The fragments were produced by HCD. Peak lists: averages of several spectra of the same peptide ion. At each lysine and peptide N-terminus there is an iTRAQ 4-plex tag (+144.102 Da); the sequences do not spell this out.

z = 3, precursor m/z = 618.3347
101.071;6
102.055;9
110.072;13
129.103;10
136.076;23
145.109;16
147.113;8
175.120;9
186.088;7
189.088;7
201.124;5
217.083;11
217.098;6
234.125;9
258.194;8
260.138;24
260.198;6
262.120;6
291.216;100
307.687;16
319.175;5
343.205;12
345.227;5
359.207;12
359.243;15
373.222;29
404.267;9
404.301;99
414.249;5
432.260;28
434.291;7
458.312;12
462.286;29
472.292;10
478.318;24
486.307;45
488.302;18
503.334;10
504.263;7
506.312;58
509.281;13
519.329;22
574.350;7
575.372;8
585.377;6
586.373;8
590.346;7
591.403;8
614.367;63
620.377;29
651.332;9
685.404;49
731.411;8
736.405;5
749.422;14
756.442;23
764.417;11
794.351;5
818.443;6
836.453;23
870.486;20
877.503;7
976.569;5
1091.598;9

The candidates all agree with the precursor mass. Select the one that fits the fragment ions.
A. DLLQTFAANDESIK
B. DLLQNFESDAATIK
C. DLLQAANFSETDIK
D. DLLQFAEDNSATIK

Answer: C, DLLQAANFSETDIK.

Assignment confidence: near certain, 99%
Peak annotations: y1 = 291.216, y2 = 404.301, y3 = 519.329, y4 = 620.377, y5 = 749.422, y6 = 836.453, b1 = 260.138, b2 = 373.222, b3 = 486.307, b4 = 614.367, b5 = 685.404, b6 = 756.442, b7 = 870.486, y5-H2O = 731.411, y6-H2O = 818.443, a2 = 345.227, a3 = 458.312, a4 = 586.373, internal-AN = 186.088, internal-SE-CO = 189.088, internal-SE = 217.083, internal-NF-CO = 234.125, internal-NF = 262.120, Imm-Q = 101.071, Imm-E = 102.055, whole tag = 145.109